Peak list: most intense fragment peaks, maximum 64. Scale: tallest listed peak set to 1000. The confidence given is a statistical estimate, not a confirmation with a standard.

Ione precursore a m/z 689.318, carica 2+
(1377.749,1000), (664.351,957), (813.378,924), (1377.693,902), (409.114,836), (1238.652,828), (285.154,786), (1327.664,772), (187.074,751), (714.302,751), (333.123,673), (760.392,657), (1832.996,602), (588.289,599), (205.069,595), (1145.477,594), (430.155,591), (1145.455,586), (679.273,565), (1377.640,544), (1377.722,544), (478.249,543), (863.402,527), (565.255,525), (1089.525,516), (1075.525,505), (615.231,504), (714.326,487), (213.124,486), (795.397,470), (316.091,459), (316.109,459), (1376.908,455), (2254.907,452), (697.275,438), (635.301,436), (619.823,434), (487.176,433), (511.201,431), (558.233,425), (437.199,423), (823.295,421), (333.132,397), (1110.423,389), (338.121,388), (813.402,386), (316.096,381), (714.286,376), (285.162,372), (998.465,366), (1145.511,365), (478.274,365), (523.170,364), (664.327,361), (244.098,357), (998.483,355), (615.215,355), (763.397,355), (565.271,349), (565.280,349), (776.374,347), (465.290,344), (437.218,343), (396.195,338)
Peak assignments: y4 at 437.199 | y5 +Q at 565.271 | y6 +V at 664.327 | y7 +V at 763.397 | b2 +DA at 187.074 | b4 +DQ at 430.155 | b6 +QG at 615.231 | b7 +V at 714.302 | b8 +V at 813.378 | b10 +QG at 998.465 | b11 +M[+15.9949] at 1145.477 | b7-NH3 at 697.275
ID: DADQQGVVQGM[+15.9949]IT (confidence 95%)
PTMs: oxidation on M11
Chemical formula: C55H92N16O23S
Monoisotopic mass: 1376.6242 Da
Share of listed intensity explained: 19%
Taxon: Homo sapiens
Observed mass: 1376.621 Da

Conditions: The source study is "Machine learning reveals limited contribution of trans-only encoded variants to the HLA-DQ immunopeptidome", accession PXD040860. The sample was taken from Homo sapiens. Conditions of this sample: run type: fraction series; strain: IHW09090; material: HLA-homozygous B lymphoblastoid cells; medium: RPMI with 15% fetal bovine serum and sodium pyruvate; extract: HLA-DQ-bound peptides (SPVL3 antibody affinity eluate); fraction: RP-HPLC fraction 20. Digestion protocol: none (no protease). Instrument of acquisition: TripleTOF 5600.